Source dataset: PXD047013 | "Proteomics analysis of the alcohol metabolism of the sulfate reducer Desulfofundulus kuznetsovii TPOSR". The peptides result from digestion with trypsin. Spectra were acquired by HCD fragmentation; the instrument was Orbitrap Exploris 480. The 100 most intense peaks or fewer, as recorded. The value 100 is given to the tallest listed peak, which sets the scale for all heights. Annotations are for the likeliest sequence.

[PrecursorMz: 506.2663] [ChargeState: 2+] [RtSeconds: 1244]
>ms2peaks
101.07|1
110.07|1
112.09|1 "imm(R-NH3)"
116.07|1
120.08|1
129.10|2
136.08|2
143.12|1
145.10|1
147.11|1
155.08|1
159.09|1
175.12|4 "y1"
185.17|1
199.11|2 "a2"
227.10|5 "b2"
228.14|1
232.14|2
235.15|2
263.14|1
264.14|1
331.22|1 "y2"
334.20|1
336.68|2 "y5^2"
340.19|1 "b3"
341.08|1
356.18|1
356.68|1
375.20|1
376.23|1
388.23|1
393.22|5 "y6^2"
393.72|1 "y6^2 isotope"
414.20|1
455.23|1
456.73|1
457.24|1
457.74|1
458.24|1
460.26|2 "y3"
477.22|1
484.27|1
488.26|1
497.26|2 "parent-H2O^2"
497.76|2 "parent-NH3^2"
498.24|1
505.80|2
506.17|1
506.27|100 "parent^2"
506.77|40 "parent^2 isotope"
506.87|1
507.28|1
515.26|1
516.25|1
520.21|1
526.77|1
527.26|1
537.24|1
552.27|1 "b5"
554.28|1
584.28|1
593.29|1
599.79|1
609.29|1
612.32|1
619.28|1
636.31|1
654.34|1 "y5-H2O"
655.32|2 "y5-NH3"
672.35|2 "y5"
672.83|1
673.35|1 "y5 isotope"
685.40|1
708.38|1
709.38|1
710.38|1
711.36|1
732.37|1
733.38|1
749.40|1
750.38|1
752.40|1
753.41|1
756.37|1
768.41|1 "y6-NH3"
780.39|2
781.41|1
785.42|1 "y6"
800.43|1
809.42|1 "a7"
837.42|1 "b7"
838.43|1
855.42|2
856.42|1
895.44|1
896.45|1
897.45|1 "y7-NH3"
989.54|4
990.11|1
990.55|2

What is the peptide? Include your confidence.
PELPDERR
Assignment confidence: 0.95

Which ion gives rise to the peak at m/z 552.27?
m/z 552.27, ion b5, the first 5 residues (PELPD), charge 1+.

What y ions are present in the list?
y1, y2, y3, y5 and y6.